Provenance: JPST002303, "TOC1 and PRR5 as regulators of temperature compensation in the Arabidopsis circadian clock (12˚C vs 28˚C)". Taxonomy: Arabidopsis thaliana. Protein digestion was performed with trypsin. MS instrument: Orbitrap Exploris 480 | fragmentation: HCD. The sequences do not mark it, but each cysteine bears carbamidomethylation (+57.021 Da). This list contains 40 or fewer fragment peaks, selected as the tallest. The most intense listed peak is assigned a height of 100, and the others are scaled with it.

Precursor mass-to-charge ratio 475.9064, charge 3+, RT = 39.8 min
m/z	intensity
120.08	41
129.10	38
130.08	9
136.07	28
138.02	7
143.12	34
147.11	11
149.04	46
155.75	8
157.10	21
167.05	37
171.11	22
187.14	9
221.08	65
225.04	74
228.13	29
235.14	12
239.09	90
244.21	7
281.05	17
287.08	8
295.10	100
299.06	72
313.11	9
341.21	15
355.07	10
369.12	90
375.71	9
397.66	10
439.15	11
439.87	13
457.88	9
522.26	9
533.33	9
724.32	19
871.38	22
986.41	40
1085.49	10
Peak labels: y1 (147.11) | y4 (522.26) | y6 (724.32) | y7 (871.38) | y8 (986.41) | b2 (171.11) | b4 (341.21) | y1-H2O (129.10) | y1-NH3 (130.08) | a2 (143.12) | internal-GVA (228.13) | imm. F (120.08)
Match: IGVAVDFSDCSKK
Probability: 0.99
Mods: only the fixed ones; Chemical formula: C61H100N16O21S; Mass error: +0.3 ppm; Backbone bonds with an ion: 7 of 12; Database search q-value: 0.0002; Source protein: (thale cress) hypothetical protein (At3g17020, A0A384KJY5); Precursor neutral mass: 1424.697 Da